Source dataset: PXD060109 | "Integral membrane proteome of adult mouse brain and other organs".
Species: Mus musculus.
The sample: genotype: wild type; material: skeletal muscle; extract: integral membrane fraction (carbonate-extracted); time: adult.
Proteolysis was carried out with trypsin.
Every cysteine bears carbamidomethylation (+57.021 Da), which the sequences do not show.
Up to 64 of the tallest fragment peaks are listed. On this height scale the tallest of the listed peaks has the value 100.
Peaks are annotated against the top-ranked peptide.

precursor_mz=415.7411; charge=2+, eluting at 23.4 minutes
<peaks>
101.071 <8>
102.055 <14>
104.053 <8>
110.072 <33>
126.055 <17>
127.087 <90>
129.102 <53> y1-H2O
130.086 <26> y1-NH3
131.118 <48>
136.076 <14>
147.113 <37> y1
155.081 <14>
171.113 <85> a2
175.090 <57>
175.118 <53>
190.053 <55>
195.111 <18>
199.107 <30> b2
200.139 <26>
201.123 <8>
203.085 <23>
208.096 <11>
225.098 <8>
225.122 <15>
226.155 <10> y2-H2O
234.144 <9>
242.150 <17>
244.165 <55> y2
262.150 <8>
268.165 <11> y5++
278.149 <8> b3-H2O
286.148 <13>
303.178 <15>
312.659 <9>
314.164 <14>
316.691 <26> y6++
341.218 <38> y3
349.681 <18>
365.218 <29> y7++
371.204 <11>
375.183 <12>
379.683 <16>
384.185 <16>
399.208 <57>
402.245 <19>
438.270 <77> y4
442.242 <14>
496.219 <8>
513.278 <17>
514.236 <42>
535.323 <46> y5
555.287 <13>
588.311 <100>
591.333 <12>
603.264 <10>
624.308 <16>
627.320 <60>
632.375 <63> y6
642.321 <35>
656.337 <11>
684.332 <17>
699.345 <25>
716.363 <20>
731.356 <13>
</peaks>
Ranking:
- TPPPPPPK (very high)
Modifications: none
Calculated mass: 829.4698 Da
Precursor mass error: -2.6 ppm
Intensity explained: 34%
Cleavages seen: 7 of 7
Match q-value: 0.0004
Order not shown by the fragments: none